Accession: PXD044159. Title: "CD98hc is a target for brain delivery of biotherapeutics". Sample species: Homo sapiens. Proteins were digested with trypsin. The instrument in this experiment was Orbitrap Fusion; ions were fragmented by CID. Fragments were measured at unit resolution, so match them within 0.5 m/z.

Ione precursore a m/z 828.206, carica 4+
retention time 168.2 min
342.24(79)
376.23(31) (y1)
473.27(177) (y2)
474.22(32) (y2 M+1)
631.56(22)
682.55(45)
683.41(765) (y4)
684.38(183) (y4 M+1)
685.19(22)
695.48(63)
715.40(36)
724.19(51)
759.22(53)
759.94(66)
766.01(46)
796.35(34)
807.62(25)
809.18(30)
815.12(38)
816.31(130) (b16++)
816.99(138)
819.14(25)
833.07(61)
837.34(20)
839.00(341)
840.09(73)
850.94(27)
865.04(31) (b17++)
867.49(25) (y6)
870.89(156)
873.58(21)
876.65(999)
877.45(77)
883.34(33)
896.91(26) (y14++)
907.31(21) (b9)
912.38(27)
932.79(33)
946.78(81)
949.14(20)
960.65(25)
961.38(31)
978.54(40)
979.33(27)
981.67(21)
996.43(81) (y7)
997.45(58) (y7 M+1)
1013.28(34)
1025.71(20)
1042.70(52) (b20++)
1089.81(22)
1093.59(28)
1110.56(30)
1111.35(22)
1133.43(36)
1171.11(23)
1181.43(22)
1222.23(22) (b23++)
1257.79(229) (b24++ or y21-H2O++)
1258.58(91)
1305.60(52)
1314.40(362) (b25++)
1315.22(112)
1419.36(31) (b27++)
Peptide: HGLANLTAELLQQGANPNLQTEEALPLPK[TMT6plex]
ID confidence: high, 99%
Close rivals: none
PTMs: a TMT 6/10/11-plex tag on K29; Calculated monoisotopic mass: 3308.7931 Da; Bonds covered: 10 of 28; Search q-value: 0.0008; Organism: Homo sapiens